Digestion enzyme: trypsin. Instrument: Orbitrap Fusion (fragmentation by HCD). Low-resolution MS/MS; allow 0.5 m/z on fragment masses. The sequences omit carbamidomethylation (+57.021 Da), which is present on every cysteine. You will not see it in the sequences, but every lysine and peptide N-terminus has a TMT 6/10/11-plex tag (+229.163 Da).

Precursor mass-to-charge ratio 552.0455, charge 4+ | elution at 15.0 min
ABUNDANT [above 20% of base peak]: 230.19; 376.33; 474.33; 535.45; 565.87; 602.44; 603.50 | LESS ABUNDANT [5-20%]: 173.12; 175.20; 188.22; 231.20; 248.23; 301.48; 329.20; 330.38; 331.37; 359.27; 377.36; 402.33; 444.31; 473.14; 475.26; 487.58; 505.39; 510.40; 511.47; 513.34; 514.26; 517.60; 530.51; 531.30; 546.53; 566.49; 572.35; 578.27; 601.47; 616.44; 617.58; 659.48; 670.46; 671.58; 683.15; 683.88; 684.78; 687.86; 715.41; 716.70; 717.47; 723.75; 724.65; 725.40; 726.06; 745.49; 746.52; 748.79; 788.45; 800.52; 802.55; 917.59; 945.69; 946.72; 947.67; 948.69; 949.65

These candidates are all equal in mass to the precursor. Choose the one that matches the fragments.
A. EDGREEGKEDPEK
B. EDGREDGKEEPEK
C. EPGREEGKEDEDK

A - EDGREEGKEDPEK. A count of matched b and y ions gives 17 for A, 13 for B and 7 for C.

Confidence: very high
Fragment annotation: 376.33 = y1, 377.36 = y1 iso1, 474.33 = b2, 475.26 = b2 iso1, 505.39 = y2, 513.34 = b3-18, 535.45 = b10^3+, 578.27 = y11^3+, 602.44 = y3, 603.50 = y3 iso1, 616.44 = y12^3+, 659.48 = a4, 670.46 = b4-17, 671.58 = b8-18^2+, 717.47 = y4, 788.45 = a5, 802.55 = b10^2+